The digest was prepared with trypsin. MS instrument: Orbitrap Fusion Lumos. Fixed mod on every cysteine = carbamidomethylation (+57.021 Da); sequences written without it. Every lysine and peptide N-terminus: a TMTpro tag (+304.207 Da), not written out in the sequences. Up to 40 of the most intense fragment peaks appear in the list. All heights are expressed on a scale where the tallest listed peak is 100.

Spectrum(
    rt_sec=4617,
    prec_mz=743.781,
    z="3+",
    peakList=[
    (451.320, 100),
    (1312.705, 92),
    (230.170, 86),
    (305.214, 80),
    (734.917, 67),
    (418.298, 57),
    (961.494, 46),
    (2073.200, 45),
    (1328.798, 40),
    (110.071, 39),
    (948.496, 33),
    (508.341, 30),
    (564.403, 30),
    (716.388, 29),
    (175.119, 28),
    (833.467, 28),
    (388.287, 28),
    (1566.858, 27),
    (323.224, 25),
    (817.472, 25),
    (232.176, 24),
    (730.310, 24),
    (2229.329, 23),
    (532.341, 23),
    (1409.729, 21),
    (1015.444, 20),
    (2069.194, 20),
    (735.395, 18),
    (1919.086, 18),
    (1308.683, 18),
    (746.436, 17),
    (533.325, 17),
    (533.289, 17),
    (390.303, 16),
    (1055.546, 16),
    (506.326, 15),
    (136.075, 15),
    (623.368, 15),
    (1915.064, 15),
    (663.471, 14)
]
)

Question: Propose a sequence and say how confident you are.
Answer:
1. LNTAEDAKDVIK - 99%

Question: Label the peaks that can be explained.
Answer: [(305.214, "cleaved tag"), (390.303, "a1"), (418.298, "b1"), (451.320, "y1"), (532.341, "b2"), (564.403, "y2"), (663.471, "y3"), (833.467, "b5"), (948.496, "b6"), (1566.858, "b9"), (2229.329, "precursor")]

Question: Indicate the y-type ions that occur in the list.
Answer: y1, y2 and y3.

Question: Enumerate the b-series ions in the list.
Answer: b1, b2, b5, b6 and b9.

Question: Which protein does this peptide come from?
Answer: Ran GTPase-activating protein 1 (Rangap1, P46061), residues 32 to 43.